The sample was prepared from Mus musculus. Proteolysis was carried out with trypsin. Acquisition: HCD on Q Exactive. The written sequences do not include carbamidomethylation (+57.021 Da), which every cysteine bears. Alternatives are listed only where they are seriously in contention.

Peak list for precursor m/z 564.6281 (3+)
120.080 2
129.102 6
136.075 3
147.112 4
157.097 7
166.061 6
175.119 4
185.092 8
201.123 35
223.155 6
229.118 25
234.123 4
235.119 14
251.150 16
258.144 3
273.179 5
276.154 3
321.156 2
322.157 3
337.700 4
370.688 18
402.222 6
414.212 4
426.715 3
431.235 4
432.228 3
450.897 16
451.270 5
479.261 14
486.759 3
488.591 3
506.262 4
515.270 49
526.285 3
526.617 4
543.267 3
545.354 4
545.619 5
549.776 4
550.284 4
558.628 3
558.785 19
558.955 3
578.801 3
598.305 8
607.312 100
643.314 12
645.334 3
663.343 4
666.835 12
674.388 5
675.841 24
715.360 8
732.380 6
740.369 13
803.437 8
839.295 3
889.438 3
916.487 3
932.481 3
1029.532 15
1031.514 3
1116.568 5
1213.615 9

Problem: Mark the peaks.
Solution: y1 = 147.112, y3 = 545.354, y3++ = 273.179, y4 = 674.388, y4++ = 337.700, y5 = 803.437, y5++ = 402.222, y6 = 932.481, y7 = 1029.532, y7++ = 515.270, y8 = 1116.568, y8++ = 558.785, y9 = 1213.615, y9++ = 607.312, y10++ = 675.841, y10+++ = 450.897, y11++ = 732.380, y11+++ = 488.591, y12+++ = 526.285, b2 = 229.118, b4 = 479.261, b6 = 663.343, b8 = 889.438, y1-H2O = 129.102, y7-H2O++ = 506.262, y8-H2O++ = 549.776, y9-H2O++ = 598.305, y10-H2O++ = 666.835, b6-H2O = 645.334, a2 = 201.123, parent-H2O+++ = 558.628, parent-NH3+++ = 558.955, PS-CO internal = 157.097, PS internal = 185.092, LH-CO internal = 223.155, HP internal = 235.119, LH internal = 251.150, y12+++ isotope = 526.617

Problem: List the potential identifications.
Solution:
* DLLHPSPEEEK(gg)RK: 99%